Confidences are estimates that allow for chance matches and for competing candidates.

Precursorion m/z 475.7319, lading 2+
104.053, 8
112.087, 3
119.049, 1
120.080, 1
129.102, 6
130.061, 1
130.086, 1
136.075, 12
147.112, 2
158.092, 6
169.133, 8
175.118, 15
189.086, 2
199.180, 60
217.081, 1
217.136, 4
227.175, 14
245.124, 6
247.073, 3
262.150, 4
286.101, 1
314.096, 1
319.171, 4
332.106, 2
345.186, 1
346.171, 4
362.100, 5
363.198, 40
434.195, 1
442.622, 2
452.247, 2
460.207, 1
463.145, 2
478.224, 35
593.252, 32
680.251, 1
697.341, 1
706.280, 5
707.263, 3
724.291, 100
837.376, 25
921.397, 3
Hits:
1) ILMDDTSR (99%)
PTMs: none; Monoisotopic mass: 949.4539 Da; Intensity explained: 87%; Source protein: DUF2259 domain-containing protein (HMPREF9195_00234, A0AA87NRG4); Observed mass: 949.449 Da
Assigned peaks: 104.05 = M immonium; 112.09 = R-NH3 immonium; 158.09 = y1-NH3; 175.12 = y1; 189.09 = internal TS; 199.18 = a2; 217.08 = internal DT; 227.18 = b2; 245.12 = y2-NH3; 247.07 = internal MD; 262.15 = y2; 314.10 = internal DDT-H2O; 332.11 = internal DDT; 345.19 = y3-H2O; 346.17 = y3-NH3; 362.10 = internal MDD; 363.20 = y3; 463.15 = internal MDDT; 478.22 = y4; 593.25 = y5; 706.28 = y6-H2O; 707.26 = y6-NH3; 724.29 = y6; 837.38 = y7

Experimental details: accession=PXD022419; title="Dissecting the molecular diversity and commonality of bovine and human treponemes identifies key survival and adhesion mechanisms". Sample details: material: cell pellet. Digestion was done with trypsin. Instrument of acquisition: Q Exactive.